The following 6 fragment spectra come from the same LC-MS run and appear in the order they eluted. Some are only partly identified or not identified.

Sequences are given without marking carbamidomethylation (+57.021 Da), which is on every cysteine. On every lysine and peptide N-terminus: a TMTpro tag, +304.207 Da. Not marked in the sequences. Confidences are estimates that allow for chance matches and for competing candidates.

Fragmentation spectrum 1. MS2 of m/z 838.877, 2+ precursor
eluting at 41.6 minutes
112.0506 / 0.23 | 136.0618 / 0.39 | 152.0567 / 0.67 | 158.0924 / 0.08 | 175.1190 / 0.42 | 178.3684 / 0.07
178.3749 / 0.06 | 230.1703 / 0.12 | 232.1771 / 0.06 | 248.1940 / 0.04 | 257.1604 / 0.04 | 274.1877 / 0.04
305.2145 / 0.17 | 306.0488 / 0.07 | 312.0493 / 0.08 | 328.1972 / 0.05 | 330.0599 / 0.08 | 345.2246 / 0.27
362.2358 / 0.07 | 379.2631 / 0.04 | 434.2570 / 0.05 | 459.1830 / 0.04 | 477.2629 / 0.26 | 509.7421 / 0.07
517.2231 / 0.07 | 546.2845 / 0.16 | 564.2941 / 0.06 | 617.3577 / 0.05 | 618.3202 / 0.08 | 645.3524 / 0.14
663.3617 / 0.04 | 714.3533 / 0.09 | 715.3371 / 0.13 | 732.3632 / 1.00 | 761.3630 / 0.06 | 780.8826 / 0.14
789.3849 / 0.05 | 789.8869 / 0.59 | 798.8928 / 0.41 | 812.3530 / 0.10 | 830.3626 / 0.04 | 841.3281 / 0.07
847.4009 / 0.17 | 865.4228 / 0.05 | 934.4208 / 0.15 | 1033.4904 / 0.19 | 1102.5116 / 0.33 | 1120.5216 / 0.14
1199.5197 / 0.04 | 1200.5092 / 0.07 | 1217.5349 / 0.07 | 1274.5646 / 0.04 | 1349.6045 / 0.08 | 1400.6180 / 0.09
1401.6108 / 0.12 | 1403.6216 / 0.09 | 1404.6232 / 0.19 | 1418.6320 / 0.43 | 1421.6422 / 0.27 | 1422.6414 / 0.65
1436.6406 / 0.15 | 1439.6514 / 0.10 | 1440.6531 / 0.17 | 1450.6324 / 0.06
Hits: {"GDS(ph)VSDNGSEAVR": "98%"}
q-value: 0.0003 | Source protein: Programmed cell death protein 4 (Pdcd4, Q61823) | Position in protein: 74-86 | Organism: Mus musculus
Matched peaks:
112.0506 / 0.23 = ? | 136.0618 / 0.39 = ? | 152.0567 / 0.67 = ? | 158.0924 / 0.08 = y1-NH3 | 175.1190 / 0.42 = y1 | 178.3684 / 0.07 = ?
178.3749 / 0.06 = ? | 230.1703 / 0.12 = ? | 232.1771 / 0.06 = ? | 248.1940 / 0.04 = ? | 257.1604 / 0.04 = y2-NH3 | 274.1877 / 0.04 = y2
305.2145 / 0.17 = whole tag | 306.0488 / 0.07 = ? | 312.0493 / 0.08 = ? | 328.1972 / 0.05 = y3-NH3 | 330.0599 / 0.08 = ? | 345.2246 / 0.27 = y3
362.2358 / 0.07 = b1 | 379.2631 / 0.04 = ? | 434.2570 / 0.05 = ? | 459.1830 / 0.04 = ? | 477.2629 / 0.26 = b2 | 509.7421 / 0.07 = ?
517.2231 / 0.07 = ? | 546.2845 / 0.16 = b3-H3PO4 | 564.2941 / 0.06 = ? | 617.3577 / 0.05 = ? | 618.3202 / 0.08 = y6 | 645.3524 / 0.14 = b4-H3PO4
663.3617 / 0.04 = ? | 714.3533 / 0.09 = y7-H2O | 715.3371 / 0.13 = y7-NH3 | 732.3632 / 1.00 = y7 | 761.3630 / 0.06 = ? | 780.8826 / 0.14 = ?
789.3849 / 0.05 = ? | 789.8869 / 0.59 = parent-H3PO4 2+ | 798.8928 / 0.41 = ? | 812.3530 / 0.10 = b5-H2O | 830.3626 / 0.04 = b5 | 841.3281 / 0.07 = ?
847.4009 / 0.17 = ? | 865.4228 / 0.05 = ? | 934.4208 / 0.15 = y9 | 1033.4904 / 0.19 = y10 | 1102.5116 / 0.33 = y11-H3PO4 | 1120.5216 / 0.14 = ?
1199.5197 / 0.04 = ? | 1200.5092 / 0.07 = ? | 1217.5349 / 0.07 = y12-H3PO4 | 1274.5646 / 0.04 = ? | 1349.6045 / 0.08 = ? | 1400.6180 / 0.09 = ?
1401.6108 / 0.12 = ? | 1403.6216 / 0.09 = ? | 1404.6232 / 0.19 = ? | 1418.6320 / 0.43 = ? | 1421.6422 / 0.27 = ? | 1422.6414 / 0.65 = ?
1436.6406 / 0.15 = ? | 1439.6514 / 0.10 = ? | 1440.6531 / 0.17 = ? | 1450.6324 / 0.06 = ?

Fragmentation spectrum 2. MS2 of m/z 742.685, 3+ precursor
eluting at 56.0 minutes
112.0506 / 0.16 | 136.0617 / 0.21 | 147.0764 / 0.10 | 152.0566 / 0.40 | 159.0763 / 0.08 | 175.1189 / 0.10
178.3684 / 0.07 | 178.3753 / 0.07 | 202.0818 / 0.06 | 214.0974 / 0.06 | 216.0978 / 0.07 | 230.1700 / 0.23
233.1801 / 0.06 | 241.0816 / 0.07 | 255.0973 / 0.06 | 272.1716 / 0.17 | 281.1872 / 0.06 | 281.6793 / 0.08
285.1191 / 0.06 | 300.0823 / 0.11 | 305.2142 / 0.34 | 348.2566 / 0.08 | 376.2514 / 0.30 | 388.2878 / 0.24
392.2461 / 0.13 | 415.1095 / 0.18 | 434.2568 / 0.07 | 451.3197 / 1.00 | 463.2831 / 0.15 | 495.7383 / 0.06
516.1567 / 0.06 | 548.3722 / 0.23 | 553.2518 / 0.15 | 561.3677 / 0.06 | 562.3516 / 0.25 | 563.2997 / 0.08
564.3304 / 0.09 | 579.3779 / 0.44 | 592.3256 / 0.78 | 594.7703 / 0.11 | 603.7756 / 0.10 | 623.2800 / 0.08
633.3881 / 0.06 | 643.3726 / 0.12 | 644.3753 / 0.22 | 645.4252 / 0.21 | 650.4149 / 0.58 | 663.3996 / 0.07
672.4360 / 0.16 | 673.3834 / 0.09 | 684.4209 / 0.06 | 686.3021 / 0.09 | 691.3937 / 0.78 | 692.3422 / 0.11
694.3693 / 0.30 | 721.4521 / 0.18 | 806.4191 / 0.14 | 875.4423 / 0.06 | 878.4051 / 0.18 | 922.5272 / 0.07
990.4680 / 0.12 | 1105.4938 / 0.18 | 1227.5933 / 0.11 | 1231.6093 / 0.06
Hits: {"SAEVDS(ph)DDTGGSAAQK": "99%"}
Source protein: Kinesin-1 heavy chain (Kif5b, Q61768) | Position in protein: 814-829 | Organism: Mus musculus
Matched peaks:
112.0506 / 0.16 = ? | 136.0617 / 0.21 = ? | 147.0764 / 0.10 = ? | 152.0566 / 0.40 = ? | 159.0763 / 0.08 = internal TG | 175.1189 / 0.10 = ?
178.3684 / 0.07 = ? | 178.3753 / 0.07 = ? | 202.0818 / 0.06 = internal GGS | 214.0974 / 0.06 = ? | 216.0978 / 0.07 = internal TGG | 230.1700 / 0.23 = ?
233.1801 / 0.06 = ? | 241.0816 / 0.07 = ? | 255.0973 / 0.06 = ? | 272.1716 / 0.17 = ? | 281.1872 / 0.06 = ? | 281.6793 / 0.08 = y2-NH3 2+
285.1191 / 0.06 = ? | 300.0823 / 0.11 = ? | 305.2142 / 0.34 = whole tag | 348.2566 / 0.08 = ? | 376.2514 / 0.30 = ? | 388.2878 / 0.24 = ?
392.2461 / 0.13 = b1 | 415.1095 / 0.18 = ? | 434.2568 / 0.07 = ? | 451.3197 / 1.00 = y1 | 463.2831 / 0.15 = b2 | 495.7383 / 0.06 = ?
516.1567 / 0.06 = ? | 548.3722 / 0.23 = ? | 553.2518 / 0.15 = ? | 561.3677 / 0.06 = y2-H2O | 562.3516 / 0.25 = y2-NH3 | 563.2997 / 0.08 = ?
564.3304 / 0.09 = a3 | 579.3779 / 0.44 = y2 | 592.3256 / 0.78 = b3 | 594.7703 / 0.11 = ? | 603.7756 / 0.10 = ? | 623.2800 / 0.08 = ?
633.3881 / 0.06 = y3-NH3 | 643.3726 / 0.12 = ? | 644.3753 / 0.22 = ? | 645.4252 / 0.21 = ? | 650.4149 / 0.58 = y3 | 663.3996 / 0.07 = a4
672.4360 / 0.16 = ? | 673.3834 / 0.09 = b4-H2O | 684.4209 / 0.06 = ? | 686.3021 / 0.09 = ? | 691.3937 / 0.78 = b4 | 692.3422 / 0.11 = ?
694.3693 / 0.30 = ? | 721.4521 / 0.18 = y4 | 806.4191 / 0.14 = b5 | 875.4423 / 0.06 = b6-H3PO4 | 878.4051 / 0.18 = ? | 922.5272 / 0.07 = y7
990.4680 / 0.12 = b7-H3PO4 | 1105.4938 / 0.18 = b8-H3PO4 | 1227.5933 / 0.11 = ? | 1231.6093 / 0.06 = ?

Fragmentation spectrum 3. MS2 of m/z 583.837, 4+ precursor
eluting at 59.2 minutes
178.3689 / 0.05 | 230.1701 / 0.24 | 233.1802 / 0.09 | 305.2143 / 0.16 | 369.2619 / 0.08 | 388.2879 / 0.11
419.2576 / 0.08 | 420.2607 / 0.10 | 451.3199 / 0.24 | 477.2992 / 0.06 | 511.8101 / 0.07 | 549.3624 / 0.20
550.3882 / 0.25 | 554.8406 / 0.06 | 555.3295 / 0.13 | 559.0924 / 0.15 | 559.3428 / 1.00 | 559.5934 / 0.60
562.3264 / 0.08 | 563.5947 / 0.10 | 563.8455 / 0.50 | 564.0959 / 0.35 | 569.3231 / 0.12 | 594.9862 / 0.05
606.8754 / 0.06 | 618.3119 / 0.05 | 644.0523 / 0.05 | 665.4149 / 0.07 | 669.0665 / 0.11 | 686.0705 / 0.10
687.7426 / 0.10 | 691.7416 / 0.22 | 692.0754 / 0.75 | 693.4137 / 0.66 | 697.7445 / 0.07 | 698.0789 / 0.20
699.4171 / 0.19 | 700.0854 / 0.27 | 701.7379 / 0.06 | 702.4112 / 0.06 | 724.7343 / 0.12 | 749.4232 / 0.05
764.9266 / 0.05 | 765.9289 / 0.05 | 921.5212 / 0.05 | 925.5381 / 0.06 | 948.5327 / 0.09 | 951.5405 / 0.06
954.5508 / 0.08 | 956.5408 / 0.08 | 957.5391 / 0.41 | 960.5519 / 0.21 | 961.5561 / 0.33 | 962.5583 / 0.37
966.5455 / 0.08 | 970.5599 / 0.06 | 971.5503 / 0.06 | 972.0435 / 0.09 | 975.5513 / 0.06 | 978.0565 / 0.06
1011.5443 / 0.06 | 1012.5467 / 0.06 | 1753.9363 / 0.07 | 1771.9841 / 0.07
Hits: {"KSES(ph)DKDVK": "95%"}
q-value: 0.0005 | Source protein: Serine and arginine-rich splicing factor 11 (Srsf11, E9Q6E5) | Position in protein: 439-447 | Organism: Mus musculus
Matched peaks:
178.3689 / 0.05 = ? | 230.1701 / 0.24 = ? | 233.1802 / 0.09 = ? | 305.2143 / 0.16 = whole tag | 369.2619 / 0.08 = b1 2+ | 388.2879 / 0.11 = ?
419.2576 / 0.08 = ? | 420.2607 / 0.10 = ? | 451.3199 / 0.24 = y1 | 477.2992 / 0.06 = b3 2+ | 511.8101 / 0.07 = b4-H3PO4 2+ | 549.3624 / 0.20 = y4 2+
550.3882 / 0.25 = y2 | 554.8406 / 0.06 = ? | 555.3295 / 0.13 = ? | 559.0924 / 0.15 = ? | 559.3428 / 1.00 = parent-H3PO4 4+ | 559.5934 / 0.60 = parent-H3PO4 4+ 13C
562.3264 / 0.08 = ? | 563.5947 / 0.10 = ? | 563.8455 / 0.50 = ? | 564.0959 / 0.35 = ? | 569.3231 / 0.12 = b5-H3PO4 2+ | 594.9862 / 0.05 = b7 3+
606.8754 / 0.06 = y5 2+ | 618.3119 / 0.05 = b5 2+ | 644.0523 / 0.05 = ? | 665.4149 / 0.07 = y3 | 669.0665 / 0.11 = ? | 686.0705 / 0.10 = ?
687.7426 / 0.10 = ? | 691.7416 / 0.22 = ? | 692.0754 / 0.75 = ? | 693.4137 / 0.66 = ? | 697.7445 / 0.07 = ? | 698.0789 / 0.20 = ?
699.4171 / 0.19 = ? | 700.0854 / 0.27 = ? | 701.7379 / 0.06 = ? | 702.4112 / 0.06 = ? | 724.7343 / 0.12 = ? | 749.4232 / 0.05 = y8-H3PO4 2+
764.9266 / 0.05 = ? | 765.9289 / 0.05 = ? | 921.5212 / 0.05 = ? | 925.5381 / 0.06 = ? | 948.5327 / 0.09 = ? | 951.5405 / 0.06 = ?
954.5508 / 0.08 = ? | 956.5408 / 0.08 = ? | 957.5391 / 0.41 = ? | 960.5519 / 0.21 = ? | 961.5561 / 0.33 = ? | 962.5583 / 0.37 = ?
966.5455 / 0.08 = ? | 970.5599 / 0.06 = ? | 971.5503 / 0.06 = ? | 972.0435 / 0.09 = ? | 975.5513 / 0.06 = ? | 978.0565 / 0.06 = ?
1011.5443 / 0.06 = ? | 1012.5467 / 0.06 = ? | 1753.9363 / 0.07 = ? | 1771.9841 / 0.07 = ?

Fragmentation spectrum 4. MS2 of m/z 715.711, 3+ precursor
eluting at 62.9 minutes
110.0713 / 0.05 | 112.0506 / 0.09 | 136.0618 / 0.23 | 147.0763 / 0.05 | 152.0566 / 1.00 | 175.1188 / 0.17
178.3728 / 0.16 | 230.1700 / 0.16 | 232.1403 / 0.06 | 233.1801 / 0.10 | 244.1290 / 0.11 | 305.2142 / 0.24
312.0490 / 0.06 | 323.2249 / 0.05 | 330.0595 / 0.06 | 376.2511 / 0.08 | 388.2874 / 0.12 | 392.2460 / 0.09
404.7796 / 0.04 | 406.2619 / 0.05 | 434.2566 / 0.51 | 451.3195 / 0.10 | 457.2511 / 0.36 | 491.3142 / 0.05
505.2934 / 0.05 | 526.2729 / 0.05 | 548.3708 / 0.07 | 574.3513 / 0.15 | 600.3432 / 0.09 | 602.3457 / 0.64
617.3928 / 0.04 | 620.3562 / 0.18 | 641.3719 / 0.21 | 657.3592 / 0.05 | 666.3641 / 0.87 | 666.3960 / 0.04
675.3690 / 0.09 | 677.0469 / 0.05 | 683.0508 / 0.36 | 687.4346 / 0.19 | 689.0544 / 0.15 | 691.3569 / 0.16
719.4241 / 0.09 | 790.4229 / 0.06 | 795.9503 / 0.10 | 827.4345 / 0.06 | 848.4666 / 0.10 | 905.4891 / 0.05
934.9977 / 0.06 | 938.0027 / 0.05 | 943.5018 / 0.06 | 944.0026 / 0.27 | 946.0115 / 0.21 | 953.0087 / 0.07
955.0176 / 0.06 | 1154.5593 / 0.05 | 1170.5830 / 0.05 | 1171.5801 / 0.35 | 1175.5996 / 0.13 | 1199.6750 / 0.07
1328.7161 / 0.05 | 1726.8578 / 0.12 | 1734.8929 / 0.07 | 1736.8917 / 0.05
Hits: {"SVEVEGPSKS(ph)PQGR": "95%"}
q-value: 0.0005 | Source protein: ORC ubiquitin ligase 1 (Obi1, Q8K2Y0) | Position in protein: 557-570 | Organism: Mus musculus
Matched peaks:
110.0713 / 0.05 = ? | 112.0506 / 0.09 = ? | 136.0618 / 0.23 = ? | 147.0763 / 0.05 = ? | 152.0566 / 1.00 = ? | 175.1188 / 0.17 = y1
178.3728 / 0.16 = ? | 230.1700 / 0.16 = ? | 232.1403 / 0.06 = y2 | 233.1801 / 0.10 = ? | 244.1290 / 0.11 = ? | 305.2142 / 0.24 = whole tag
312.0490 / 0.06 = ? | 323.2249 / 0.05 = ? | 330.0595 / 0.06 = ? | 376.2511 / 0.08 = ? | 388.2874 / 0.12 = ? | 392.2460 / 0.09 = b1
404.7796 / 0.04 = ? | 406.2619 / 0.05 = ? | 434.2566 / 0.51 = ? | 451.3195 / 0.10 = ? | 457.2511 / 0.36 = y4 | 491.3142 / 0.05 = b2
505.2934 / 0.05 = ? | 526.2729 / 0.05 = y5-H3PO4 | 548.3708 / 0.07 = ? | 574.3513 / 0.15 = ? | 600.3432 / 0.09 = y9-H3PO4 2+ | 602.3457 / 0.64 = b3-H2O
617.3928 / 0.04 = internal PSK | 620.3562 / 0.18 = b3 | 641.3719 / 0.21 = ? | 657.3592 / 0.05 = ? | 666.3641 / 0.87 = ? | 666.3960 / 0.04 = ?
675.3690 / 0.09 = ? | 677.0469 / 0.05 = ? | 683.0508 / 0.36 = parent-H3PO4 3+ | 687.4346 / 0.19 = ? | 689.0544 / 0.15 = ? | 691.3569 / 0.16 = ?
719.4241 / 0.09 = b4 | 790.4229 / 0.06 = ? | 795.9503 / 0.10 = b10-H3PO4 2+ | 827.4345 / 0.06 = ? | 848.4666 / 0.10 = b5 | 905.4891 / 0.05 = b6
934.9977 / 0.06 = ? | 938.0027 / 0.05 = ? | 943.5018 / 0.06 = ? | 944.0026 / 0.27 = ? | 946.0115 / 0.21 = ? | 953.0087 / 0.07 = ?
955.0176 / 0.06 = ? | 1154.5593 / 0.05 = ? | 1170.5830 / 0.05 = ? | 1171.5801 / 0.35 = ? | 1175.5996 / 0.13 = ? | 1199.6750 / 0.07 = y9-H3PO4
1328.7161 / 0.05 = y10-H3PO4 | 1726.8578 / 0.12 = ? | 1734.8929 / 0.07 = ? | 1736.8917 / 0.05 = ?

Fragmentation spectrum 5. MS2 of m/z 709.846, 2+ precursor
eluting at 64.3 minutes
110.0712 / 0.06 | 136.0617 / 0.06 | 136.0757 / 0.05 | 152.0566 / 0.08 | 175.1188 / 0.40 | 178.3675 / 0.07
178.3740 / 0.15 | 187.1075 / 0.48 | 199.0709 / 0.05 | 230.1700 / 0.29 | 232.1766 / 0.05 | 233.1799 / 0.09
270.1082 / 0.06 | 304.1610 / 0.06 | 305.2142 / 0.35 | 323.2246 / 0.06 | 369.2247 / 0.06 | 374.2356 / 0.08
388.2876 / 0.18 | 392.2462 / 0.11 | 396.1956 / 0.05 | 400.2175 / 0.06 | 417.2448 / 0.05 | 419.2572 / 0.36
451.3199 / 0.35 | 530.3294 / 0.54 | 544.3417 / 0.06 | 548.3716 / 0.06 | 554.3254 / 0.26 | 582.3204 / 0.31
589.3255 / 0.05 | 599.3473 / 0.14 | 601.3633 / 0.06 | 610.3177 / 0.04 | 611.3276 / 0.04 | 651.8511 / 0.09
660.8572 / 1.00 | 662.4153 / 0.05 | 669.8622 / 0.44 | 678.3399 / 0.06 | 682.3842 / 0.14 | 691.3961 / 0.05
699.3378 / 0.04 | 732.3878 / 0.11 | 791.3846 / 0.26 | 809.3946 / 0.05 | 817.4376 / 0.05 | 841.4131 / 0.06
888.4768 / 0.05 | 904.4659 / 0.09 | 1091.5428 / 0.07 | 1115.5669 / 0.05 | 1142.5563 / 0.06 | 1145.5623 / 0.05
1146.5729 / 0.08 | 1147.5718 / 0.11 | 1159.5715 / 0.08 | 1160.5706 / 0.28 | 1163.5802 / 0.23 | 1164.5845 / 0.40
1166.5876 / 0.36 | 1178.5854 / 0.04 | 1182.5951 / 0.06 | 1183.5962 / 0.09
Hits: {"SQS(ph)SDLLER": "90%", "S(ph)QSSDLLER": "5%"}
The site of the modification is ambiguous.
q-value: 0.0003 | Source protein: Mitotic interactor and substrate of PLK1 (Misp, Q9D279) | Position in protein: 507-515 | Organism: Mus musculus
Matched peaks for the first candidate:
110.0712 / 0.06 = ? | 136.0617 / 0.06 = ? | 136.0757 / 0.05 = ? | 152.0566 / 0.08 = ? | 175.1188 / 0.40 = y1 | 178.3675 / 0.07 = ?
178.3740 / 0.15 = ? | 187.1075 / 0.48 = ? | 199.0709 / 0.05 = ? | 230.1700 / 0.29 = ? | 232.1766 / 0.05 = ? | 233.1799 / 0.09 = ?
270.1082 / 0.06 = ? | 304.1610 / 0.06 = y2 | 305.2142 / 0.35 = whole tag | 323.2246 / 0.06 = ? | 369.2247 / 0.06 = ? | 374.2356 / 0.08 = ?
388.2876 / 0.18 = ? | 392.2462 / 0.11 = b1 | 396.1956 / 0.05 = ? | 400.2175 / 0.06 = y3-NH3 | 417.2448 / 0.05 = y3 | 419.2572 / 0.36 = ?
451.3199 / 0.35 = ? | 530.3294 / 0.54 = y4 | 544.3417 / 0.06 = ? | 548.3716 / 0.06 = ? | 554.3254 / 0.26 = ? | 582.3204 / 0.31 = ?
589.3255 / 0.05 = b3-H3PO4 | 599.3473 / 0.14 = ? | 601.3633 / 0.06 = ? | 610.3177 / 0.04 = ? | 611.3276 / 0.04 = ? | 651.8511 / 0.09 = ?
660.8572 / 1.00 = parent-H3PO4 2+ | 662.4153 / 0.05 = ? | 669.8622 / 0.44 = ? | 678.3399 / 0.06 = ? | 682.3842 / 0.14 = ? | 691.3961 / 0.05 = ?
699.3378 / 0.04 = ? | 732.3878 / 0.11 = y6 | 791.3846 / 0.26 = b5-H3PO4 | 809.3946 / 0.05 = ? | 817.4376 / 0.05 = ? | 841.4131 / 0.06 = ?
888.4768 / 0.05 = ? | 904.4659 / 0.09 = b6-H3PO4 | 1091.5428 / 0.07 = ? | 1115.5669 / 0.05 = ? | 1142.5563 / 0.06 = ? | 1145.5623 / 0.05 = ?
1146.5729 / 0.08 = ? | 1147.5718 / 0.11 = ? | 1159.5715 / 0.08 = ? | 1160.5706 / 0.28 = ? | 1163.5802 / 0.23 = ? | 1164.5845 / 0.40 = ?
1166.5876 / 0.36 = ? | 1178.5854 / 0.04 = ? | 1182.5951 / 0.06 = ? | 1183.5962 / 0.09 = ?

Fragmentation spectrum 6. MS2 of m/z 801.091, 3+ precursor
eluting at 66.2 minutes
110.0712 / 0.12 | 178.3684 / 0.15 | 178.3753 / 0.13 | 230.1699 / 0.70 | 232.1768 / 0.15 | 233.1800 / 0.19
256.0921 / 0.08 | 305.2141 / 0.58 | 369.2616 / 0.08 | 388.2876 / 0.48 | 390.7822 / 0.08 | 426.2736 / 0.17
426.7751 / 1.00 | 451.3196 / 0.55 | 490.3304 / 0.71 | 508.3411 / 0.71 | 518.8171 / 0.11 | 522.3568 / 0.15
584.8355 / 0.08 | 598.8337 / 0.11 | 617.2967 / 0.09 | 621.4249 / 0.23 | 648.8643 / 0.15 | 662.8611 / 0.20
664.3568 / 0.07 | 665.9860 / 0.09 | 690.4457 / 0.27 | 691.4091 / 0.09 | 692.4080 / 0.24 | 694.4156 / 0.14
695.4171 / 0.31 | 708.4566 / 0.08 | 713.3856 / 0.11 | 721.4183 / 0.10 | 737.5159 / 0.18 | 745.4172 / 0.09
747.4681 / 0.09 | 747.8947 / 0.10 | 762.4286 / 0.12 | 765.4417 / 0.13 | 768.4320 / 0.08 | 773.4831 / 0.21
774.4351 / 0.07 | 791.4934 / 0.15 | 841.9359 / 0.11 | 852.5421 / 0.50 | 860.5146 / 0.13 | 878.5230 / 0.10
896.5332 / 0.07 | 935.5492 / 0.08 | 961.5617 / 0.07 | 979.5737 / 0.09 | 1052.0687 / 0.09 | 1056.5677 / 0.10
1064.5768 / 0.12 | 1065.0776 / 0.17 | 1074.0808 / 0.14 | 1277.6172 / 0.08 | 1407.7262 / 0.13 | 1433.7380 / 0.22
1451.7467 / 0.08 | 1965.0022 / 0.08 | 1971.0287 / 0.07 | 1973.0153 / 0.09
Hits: {"KDPSCQTS(ph)TSLGK": "40%", "KDPSCQTSTS(ph)LGK": "30%", "KDPSCQTST(ph)SLGK": "25%", "KDPSCQT(ph)STSLGK": "5%"}
The site of the modification is ambiguous.
Source protein: Specifically androgen-regulated gene protein (Sarg, Q8BI29) | Position in protein: 504-516 | Organism: Mus musculus
Matched peaks for the first candidate:
110.0712 / 0.12 = ? | 178.3684 / 0.15 = ? | 178.3753 / 0.13 = ? | 230.1699 / 0.70 = ? | 232.1768 / 0.15 = ? | 233.1800 / 0.19 = ?
256.0921 / 0.08 = ? | 305.2141 / 0.58 = whole tag | 369.2616 / 0.08 = b1 2+ | 388.2876 / 0.48 = ? | 390.7822 / 0.08 = ? | 426.2736 / 0.17 = ?
426.7751 / 1.00 = b2 2+ | 451.3196 / 0.55 = y1 | 490.3304 / 0.71 = y2-H2O | 508.3411 / 0.71 = y2 | 518.8171 / 0.11 = b4 2+ | 522.3568 / 0.15 = ?
584.8355 / 0.08 = ? | 598.8337 / 0.11 = b5 2+ | 617.2967 / 0.09 = ? | 621.4249 / 0.23 = y3 | 648.8643 / 0.15 = ? | 662.8611 / 0.20 = b6 2+
664.3568 / 0.07 = ? | 665.9860 / 0.09 = ? | 690.4457 / 0.27 = y4-H2O | 691.4091 / 0.09 = ? | 692.4080 / 0.24 = ? | 694.4156 / 0.14 = ?
695.4171 / 0.31 = ? | 708.4566 / 0.08 = y4 | 713.3856 / 0.11 = b7 2+ | 721.4183 / 0.10 = ? | 737.5159 / 0.18 = b1 | 745.4172 / 0.09 = ?
747.4681 / 0.09 = ? | 747.8947 / 0.10 = b8-H3PO4 2+ | 762.4286 / 0.12 = ? | 765.4417 / 0.13 = ? | 768.4320 / 0.08 = parent-H3PO4 3+ | 773.4831 / 0.21 = ?
774.4351 / 0.07 = ? | 791.4934 / 0.15 = y5-H2O | 841.9359 / 0.11 = b10-H3PO4 2+ | 852.5421 / 0.50 = b2 | 860.5146 / 0.13 = ? | 878.5230 / 0.10 = y6-H3PO4
896.5332 / 0.07 = ? | 935.5492 / 0.08 = ? | 961.5617 / 0.07 = ? | 979.5737 / 0.09 = y7-H3PO4 | 1052.0687 / 0.09 = ? | 1056.5677 / 0.10 = ?
1064.5768 / 0.12 = ? | 1065.0776 / 0.17 = ? | 1074.0808 / 0.14 = ? | 1277.6172 / 0.08 = ? | 1407.7262 / 0.13 = ? | 1433.7380 / 0.22 = ?
1451.7467 / 0.08 = y11-H3PO4 | 1965.0022 / 0.08 = ? | 1971.0287 / 0.07 = ? | 1973.0153 / 0.09 = ?

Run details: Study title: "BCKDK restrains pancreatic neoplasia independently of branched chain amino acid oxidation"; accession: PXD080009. The origin of the sample is Mus musculus. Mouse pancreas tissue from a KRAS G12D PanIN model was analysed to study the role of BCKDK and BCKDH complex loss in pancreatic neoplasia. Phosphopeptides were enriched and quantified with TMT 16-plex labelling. Sample details: material: pancreas tissue; extract: phosphopeptide enrichment (Fe-NTA). The proteins underwent trypsin digestion. These are HCD spectra acquired on Orbitrap Fusion Lumos.